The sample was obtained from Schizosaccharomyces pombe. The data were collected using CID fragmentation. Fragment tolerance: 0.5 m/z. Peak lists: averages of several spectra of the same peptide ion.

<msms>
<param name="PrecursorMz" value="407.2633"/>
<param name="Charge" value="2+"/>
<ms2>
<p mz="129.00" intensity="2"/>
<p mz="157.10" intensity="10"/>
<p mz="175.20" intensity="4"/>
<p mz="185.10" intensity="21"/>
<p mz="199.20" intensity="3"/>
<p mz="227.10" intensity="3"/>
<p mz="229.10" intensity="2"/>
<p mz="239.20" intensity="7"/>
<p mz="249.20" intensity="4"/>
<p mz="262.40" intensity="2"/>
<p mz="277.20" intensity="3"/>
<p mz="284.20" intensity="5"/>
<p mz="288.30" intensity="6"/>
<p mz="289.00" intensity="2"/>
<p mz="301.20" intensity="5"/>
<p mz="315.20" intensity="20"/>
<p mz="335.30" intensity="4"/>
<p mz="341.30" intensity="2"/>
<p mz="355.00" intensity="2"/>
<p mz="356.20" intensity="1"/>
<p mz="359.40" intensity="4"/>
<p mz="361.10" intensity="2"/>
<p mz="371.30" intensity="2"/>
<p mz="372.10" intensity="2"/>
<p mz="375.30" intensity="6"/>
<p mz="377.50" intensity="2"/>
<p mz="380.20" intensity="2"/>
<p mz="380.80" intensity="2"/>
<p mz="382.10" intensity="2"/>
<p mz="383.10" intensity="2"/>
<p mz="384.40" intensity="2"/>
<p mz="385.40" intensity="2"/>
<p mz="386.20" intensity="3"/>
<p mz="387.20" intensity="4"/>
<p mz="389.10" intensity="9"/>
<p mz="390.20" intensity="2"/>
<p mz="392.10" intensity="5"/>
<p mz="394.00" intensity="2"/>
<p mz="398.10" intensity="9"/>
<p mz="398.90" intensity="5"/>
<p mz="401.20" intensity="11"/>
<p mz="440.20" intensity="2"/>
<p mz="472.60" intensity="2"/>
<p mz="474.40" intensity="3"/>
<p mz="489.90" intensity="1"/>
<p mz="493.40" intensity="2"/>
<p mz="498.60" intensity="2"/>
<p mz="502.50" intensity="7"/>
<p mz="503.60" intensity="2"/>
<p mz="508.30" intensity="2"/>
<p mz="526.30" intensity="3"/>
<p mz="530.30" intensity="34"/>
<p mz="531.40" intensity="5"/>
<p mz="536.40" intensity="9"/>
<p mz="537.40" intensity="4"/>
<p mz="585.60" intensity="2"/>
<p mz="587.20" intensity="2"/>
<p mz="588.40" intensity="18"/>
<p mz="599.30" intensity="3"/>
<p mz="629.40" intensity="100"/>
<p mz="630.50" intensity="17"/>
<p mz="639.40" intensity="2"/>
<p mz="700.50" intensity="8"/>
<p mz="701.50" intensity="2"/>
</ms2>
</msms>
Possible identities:
* LAVEIIR	99%
Mods: none | Theoretical neutral mass: 812.5120 Da | Explained intensity: 62% | Organism: Schizosaccharomyces pombe | Stretches of unproven order: none
Matched peaks: 175.20 = y1+, 288.30 = y2+, 401.20 = y3+, 530.30 = y4+, 629.40 = y5+, 315.20 = y5++, 700.50 = y6+, 185.10 = b2+, 284.20 = b3+, 526.30 = b5+, 639.40 = b6+, 157.10 = a2+ or y1-H2O+, 398.10 = p-H2O++, 531.40 = y4+ isotope, 630.50 = y5+ isotope, 701.50 = y6+ isotope